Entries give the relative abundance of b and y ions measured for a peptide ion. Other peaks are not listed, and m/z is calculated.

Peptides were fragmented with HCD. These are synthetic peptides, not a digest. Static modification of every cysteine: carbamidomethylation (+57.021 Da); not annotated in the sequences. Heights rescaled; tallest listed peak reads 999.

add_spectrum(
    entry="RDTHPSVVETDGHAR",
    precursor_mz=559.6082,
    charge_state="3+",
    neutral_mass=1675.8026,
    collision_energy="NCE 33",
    mz=[175.1190,304.1510,347.6670,397.2012,440.2365,510.2419,511.2567,555.2634,584.2913,619.2940,656.3110,785.3536,793.3951,884.4221,983.4905,1070.5225],
    intensity=[251,62,528,196,408,999,244,112,86,69,353,738,79,553,195,98],
    assignment=["y(1)","b(5)²⁺","b(6)²⁺","b(7)²⁺","y(4)","b(4)","b(9)²⁺","y(5)","y(11)²⁺","b(11)²⁺","y(6)","y(7)","b(7)","y(8)","y(9)","y(10)"]
)

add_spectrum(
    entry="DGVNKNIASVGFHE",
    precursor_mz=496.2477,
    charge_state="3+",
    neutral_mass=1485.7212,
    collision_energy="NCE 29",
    mz=[148.0604,173.0557,272.1241,285.1194,294.6425,314.6561,338.1585,371.1981,386.1670,406.7167,432.1878,489.2092,514.2620,551.2880,588.2776,608.3094,628.3049,657.8437,675.3097,741.3890,746.3468,812.4261,859.4308,899.4581],
    intensity=[268,53,78,438,57,61,35,57,30,24,75,580,148,34,223,120,693,28,999,462,316,38,46,61],
    assignment=["y(1)","b(2)","b(3)","y(2)","y(5)²⁺","b(6)²⁺","y(6)²⁺","b(7)²⁺","b(4)","b(8)²⁺","y(3)","y(4)","b(5)","y(10)²⁺","y(5)","y(11)²⁺","b(6)","y(12)²⁺","y(6)","b(7)","y(7)","b(8)","y(8)","b(9)"]
)

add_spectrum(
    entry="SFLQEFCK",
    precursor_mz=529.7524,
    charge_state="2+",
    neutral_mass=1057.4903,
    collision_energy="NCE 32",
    mz=[147.1128,235.1077,307.1435,348.1918,356.1602,412.7022,454.2119,476.2504,486.2364,583.2545,605.2930,711.3130,824.3971,971.4655],
    intensity=[92,677,352,76,16,65,299,13,13,445,12,502,999,17],
    assignment=["y(1)","b(2)","y(2)","b(3)","y(5)²⁺","y(6)²⁺","y(3)","b(4)","y(7)²⁺","y(4)","b(5)","y(5)","y(6)","y(7)"]
)

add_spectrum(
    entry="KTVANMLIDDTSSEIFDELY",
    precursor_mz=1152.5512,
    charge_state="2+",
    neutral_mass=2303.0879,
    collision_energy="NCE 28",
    mz=[182.0812,295.1652,329.2183,400.2554,424.2078,514.2984,539.2347,601.8079,645.3239,645.3389,686.3032,753.3613,758.4229,799.3873,809.9033,871.5070,883.4375,940.9509,986.5339,1005.4722,1062.0143,1101.5609,1202.6085,1289.6406,1376.6726,1505.7152,1618.7993],
    intensity=[132,357,95,122,72,50,58,72,317,317,161,682,500,90,419,999,226,503,215,779,242,144,173,105,48,137,97],
    assignment=["y(1)","y(2)","b(3)","b(4)","y(3)","b(5)","y(4)","b(11)²⁺","b(12)²⁺","b(6)","y(5)","b(14)²⁺","b(7)","y(6)","b(15)²⁺","b(8)","b(16)²⁺","b(17)²⁺","b(9)","b(18)²⁺","b(19)²⁺","b(10)","b(11)","b(12)","b(13)","b(14)","b(15)"]
)

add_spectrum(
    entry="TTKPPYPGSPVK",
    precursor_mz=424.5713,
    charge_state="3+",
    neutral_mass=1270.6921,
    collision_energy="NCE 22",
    mz=[147.1128,203.1026,263.1552,292.6738,343.2340,344.6869,393.2133,422.7318,428.2504,430.2660,465.2400,471.2582,487.2875,513.7664,525.3031,535.3057,563.3006,584.3402,585.8295,688.3665,747.4036,844.4564,929.4727,941.5091],
    intensity=[41,77,128,714,42,88,18,3,49,26,4,131,159,8,129,251,4,999,68,163,16,13,6,37],
    assignment=["y(1)","b(2)","b(5)²⁺","y(6)²⁺","y(3)","b(6)²⁺","b(7)²⁺","y(8)²⁺","b(4)","y(4)","b(9)²⁺","y(9)²⁺","y(5)","b(10)²⁺","b(5)","y(10)²⁺","b(11)²⁺","y(6)","y(11)²⁺","b(6)","y(7)","y(8)","b(9)","y(9)"]
)

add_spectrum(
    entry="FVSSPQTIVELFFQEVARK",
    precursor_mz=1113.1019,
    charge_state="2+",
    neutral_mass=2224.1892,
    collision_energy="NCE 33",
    mz=[147.1128,247.1441,374.2510,602.3621,730.4206,877.4890,903.0015,1024.5575,1137.6415,1266.6841,1365.7526,1478.8365,1579.8843],
    intensity=[111,287,142,88,112,444,458,528,326,647,999,257,103],
    assignment=["y(1)","b(2)","y(3)","y(5)","y(6)","y(7)","y(15)²⁺","y(8)","y(9)","y(10)","y(11)","y(12)","y(13)"]
)

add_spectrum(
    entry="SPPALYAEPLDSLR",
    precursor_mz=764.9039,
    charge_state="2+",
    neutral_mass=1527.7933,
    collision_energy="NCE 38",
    mz=[175.1190,185.0921,282.1448,288.2030,353.1819,375.2350,466.2660,490.2620,629.3293,672.8615,700.3988,721.3879,829.4414,900.4785,1063.5419,1176.6259,1247.6631,1344.7158],
    intensity=[410,609,339,73,501,869,168,94,38,38,924,248,248,601,838,349,258,999],
    assignment=["y(1)","b(2)","b(3)","y(2)","b(4)","y(3)","b(5)","y(4)","b(6)","y(12)²⁺","y(6)","y(13)²⁺","y(7)","y(8)","y(9)","y(10)","y(11)","y(12)"]
)

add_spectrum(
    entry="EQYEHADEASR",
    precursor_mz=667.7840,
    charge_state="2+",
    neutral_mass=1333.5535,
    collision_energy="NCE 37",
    mz=[175.1190,258.1085,262.1510,333.1881,393.1805,421.1718,457.7018,462.2307,539.2334,550.2144,577.2576,603.2627,648.2947,687.2733,758.3104,785.3536,873.3373,914.3962,1002.3799,1073.4170,1077.4596],
    intensity=[186,442,73,231,581,74,69,566,147,25,469,16,999,39,25,922,26,455,19,6,482],
    assignment=["y(1)","b(2)","y(2)","y(3)","y(7)²⁺","b(3)","y(8)²⁺","y(4)","y(9)²⁺","b(4)","y(5)","y(10)²⁺","y(6)","b(5)","b(6)","y(7)","b(7)","y(8)","b(8)","b(9)","y(9)"]
)

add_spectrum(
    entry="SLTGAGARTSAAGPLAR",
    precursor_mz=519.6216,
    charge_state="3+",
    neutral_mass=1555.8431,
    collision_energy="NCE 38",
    mz=[175.1190,201.1234,228.6501,246.1561,257.1608,302.1711,359.2401,456.2929,500.2883,513.3143,535.8069,564.3176,584.3515,599.8362,628.3469,655.3886,678.8707,735.4128,742.4206,843.4683,902.4690],
    intensity=[155,186,29,31,6,19,24,55,16,98,25,225,82,184,608,45,999,11,89,128,29],
    assignment=["y(1)","b(2)","y(4)²⁺","y(2)","y(5)²⁺","b(3)","y(3)","y(4)","y(10)²⁺","y(5)","y(11)²⁺","y(12)²⁺","y(6)","y(13)²⁺","y(14)²⁺","y(7)","y(15)²⁺","y(16)²⁺","y(8)","y(9)","b(10)"]
)